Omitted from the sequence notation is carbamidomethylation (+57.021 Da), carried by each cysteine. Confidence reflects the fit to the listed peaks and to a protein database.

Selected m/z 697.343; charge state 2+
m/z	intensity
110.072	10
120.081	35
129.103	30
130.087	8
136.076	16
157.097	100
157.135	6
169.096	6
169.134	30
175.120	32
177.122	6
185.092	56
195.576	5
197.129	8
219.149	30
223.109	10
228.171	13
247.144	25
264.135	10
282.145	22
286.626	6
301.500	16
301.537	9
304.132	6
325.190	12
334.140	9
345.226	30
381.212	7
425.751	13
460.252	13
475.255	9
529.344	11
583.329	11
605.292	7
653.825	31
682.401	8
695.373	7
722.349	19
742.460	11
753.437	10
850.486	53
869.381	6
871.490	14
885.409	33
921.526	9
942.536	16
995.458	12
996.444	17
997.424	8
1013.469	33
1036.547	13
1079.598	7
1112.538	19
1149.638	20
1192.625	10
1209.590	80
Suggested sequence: SPPVQYFDDVAR, probability 99%
Mods: none | Elemental formula: C63H92N16O20 | Calculated mass: 1392.6674 Da | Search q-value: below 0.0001
Matched peaks: y1 at 175.12 | y3 at 345.23 | y4 at 460.25 | y6 at 722.35 | y7 at 885.41 | y8 at 1013.47 | y9 at 1112.54 | y10 at 1209.59 | y10++ at 605.29 | y11++ at 653.83 | b2 at 185.09 | b3 at 282.15 | b4 at 381.21 | y8-H2O at 995.46 | y8-NH3 at 996.44 | b3-H2O at 264.14 | a2 at 157.10 | int PV-CO at 169.13 | int PV at 197.13 | int PVQ at 325.19 | F immonium at 120.08 | Y immonium at 136.08
Further peaks fit a co-eluting peptide: TTSYAENVVALAR [z=2] - y5 at 529.34 | y7 at 742.46 | y9 at 942.54 | y11 at 1192.63

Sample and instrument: Species: Streptomyces peucetius subsp. caesius. enzyme=trypsin. Spectra were acquired by HCD fragmentation; the instrument was Q Exactive HF.